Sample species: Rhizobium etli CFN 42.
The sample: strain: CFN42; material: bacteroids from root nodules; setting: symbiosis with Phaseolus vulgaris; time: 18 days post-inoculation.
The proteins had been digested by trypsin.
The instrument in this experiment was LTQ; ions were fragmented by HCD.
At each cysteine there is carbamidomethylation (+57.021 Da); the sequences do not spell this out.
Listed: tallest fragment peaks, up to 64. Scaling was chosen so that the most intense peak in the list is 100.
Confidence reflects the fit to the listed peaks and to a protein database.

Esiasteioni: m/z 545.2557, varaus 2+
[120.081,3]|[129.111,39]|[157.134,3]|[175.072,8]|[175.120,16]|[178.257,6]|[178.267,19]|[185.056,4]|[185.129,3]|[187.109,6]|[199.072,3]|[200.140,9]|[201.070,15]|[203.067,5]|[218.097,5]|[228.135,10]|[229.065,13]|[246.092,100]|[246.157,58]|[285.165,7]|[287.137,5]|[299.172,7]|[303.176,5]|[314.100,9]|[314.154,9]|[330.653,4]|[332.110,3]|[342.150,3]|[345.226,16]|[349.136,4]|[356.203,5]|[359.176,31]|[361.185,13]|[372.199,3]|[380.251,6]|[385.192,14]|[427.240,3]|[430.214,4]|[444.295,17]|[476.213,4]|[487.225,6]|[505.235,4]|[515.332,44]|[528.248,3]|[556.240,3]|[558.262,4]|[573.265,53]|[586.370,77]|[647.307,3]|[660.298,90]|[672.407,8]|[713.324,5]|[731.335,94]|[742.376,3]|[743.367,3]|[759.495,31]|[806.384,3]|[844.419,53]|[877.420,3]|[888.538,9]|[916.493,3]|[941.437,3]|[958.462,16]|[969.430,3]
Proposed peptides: {"MNLASPDDAR": "confident, 99%"}
PTMs: none; Molecular formula: C43H72N14O17S; Precursor error: +4.4 ppm; Matched intensity: 59%; Backbone bonds with an ion: 9 of 9; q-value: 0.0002; From protein: 3-dehydroquinate synthase (aroB, Q2K3L3); Residues: 294-303; Organism: Rhizobium etli
Fragment ions: 175.12 y1, 246.16 y2, 361.19 y3, 476.21 y4, 573.27 y5, 287.14 y5(2+), 660.30 y6, 330.65 y6(2+), 731.34 y7, 844.42 y8, 958.46 y9, 246.09 b2, 359.18 b3, 430.21 b4, 556.24 y5-NH3, 713.32 y7-H2O, 941.44 y9-NH3, 229.07 b2-NH3, 342.15 b3-NH3, 218.10 a2, 157.13 int(LA-CO), 185.13 int(LA), 200.14 int(NL-CO), 228.14 int(NL), 299.17 int(NLA)